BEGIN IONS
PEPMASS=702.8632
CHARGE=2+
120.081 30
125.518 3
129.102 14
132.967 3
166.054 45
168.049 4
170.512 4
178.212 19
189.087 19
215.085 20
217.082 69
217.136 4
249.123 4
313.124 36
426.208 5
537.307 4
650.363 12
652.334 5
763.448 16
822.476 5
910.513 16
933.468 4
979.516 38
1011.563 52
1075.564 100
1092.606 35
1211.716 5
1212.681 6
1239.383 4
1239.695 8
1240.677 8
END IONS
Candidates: {"SELPGRPLELFM[+15.9949]": "favoured"}
Observed mass: 1403.712 Da
Identified fragments:
y9	1075.564
b2	217.082
y9-CH4SO	1011.563
y1	166.054
b9	979.516
y2	313.124
b10	1092.606
immonium F	120.081
a2	189.087
internal-PGRPLE	650.363
b11	1239.695
y3	426.208
y2-CH4SO	249.123

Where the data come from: Species in the dataset: Spodoptera frugiperda and Trichoplusia ni. Digestion was done with trypsin. Processing: isotope clusters collapsed and converted to charge 1; other peaks left as measured.